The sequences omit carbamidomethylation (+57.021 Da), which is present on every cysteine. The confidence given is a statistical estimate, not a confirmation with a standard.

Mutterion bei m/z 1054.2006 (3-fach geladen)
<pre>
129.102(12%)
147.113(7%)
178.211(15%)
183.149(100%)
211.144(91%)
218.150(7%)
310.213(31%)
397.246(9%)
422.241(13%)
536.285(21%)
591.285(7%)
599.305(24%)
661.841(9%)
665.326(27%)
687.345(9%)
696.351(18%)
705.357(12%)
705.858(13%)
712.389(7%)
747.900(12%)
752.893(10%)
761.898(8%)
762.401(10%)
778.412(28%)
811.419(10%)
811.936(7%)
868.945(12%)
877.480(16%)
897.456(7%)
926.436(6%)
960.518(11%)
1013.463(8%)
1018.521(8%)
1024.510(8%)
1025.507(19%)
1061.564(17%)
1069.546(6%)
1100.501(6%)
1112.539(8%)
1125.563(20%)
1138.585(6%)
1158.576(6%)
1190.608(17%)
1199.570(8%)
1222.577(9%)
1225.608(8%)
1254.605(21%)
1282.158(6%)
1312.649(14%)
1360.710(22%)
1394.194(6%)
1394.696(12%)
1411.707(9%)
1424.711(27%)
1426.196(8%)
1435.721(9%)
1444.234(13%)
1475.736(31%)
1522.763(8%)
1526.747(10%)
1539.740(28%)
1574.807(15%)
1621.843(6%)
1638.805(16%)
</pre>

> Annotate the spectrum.
m/z 147.11: y1
m/z 218.15: y2
m/z 422.24: y4
m/z 536.29: y5
m/z 665.33: y6
m/z 778.41: y7
m/z 877.48: y8
m/z 1024.51: y9
m/z 1125.56: y10
m/z 1254.61: y11
m/z 1424.71: y13
m/z 1539.74: y14
m/z 1638.81: y15
m/z 1426.20: y27^2+
m/z 1475.74: y28^2+
m/z 211.14: b2
m/z 310.21: b3
m/z 397.25: b4
m/z 599.31: b6
m/z 712.39: b7
m/z 661.84: b13^2+
m/z 705.36: b14^2+
m/z 761.90: b15^2+
m/z 868.95: b17^2+
m/z 897.46: b18^2+
m/z 1018.52: b20^2+
m/z 129.10: y1-H2O
m/z 960.52: y9-CH4SO
m/z 1061.56: y10-CH4SO
m/z 1190.61: y11-CH4SO
m/z 1360.71: y13-CH4SO
m/z 1574.81: y15-CH4SO
m/z 1394.19: y27-CH4SO^2+
m/z 696.35: b14-H2O^2+
m/z 752.89: b15-H2O^2+
m/z 183.15: a2
m/z 705.86: b14^2+ iso1
m/z 762.40: b15^2+ iso1
m/z 1394.70: y27-CH4SO^2+ iso1

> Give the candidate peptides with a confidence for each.
PIVSSDIKGNSHSSIVDGLETM[Oxidation]VLENGFAK (confidence 99%)

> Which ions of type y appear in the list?
y1, y2, y4, y5, y6, y7, y8, y9, y10, y11, y13, y14, y15, y27 and y28.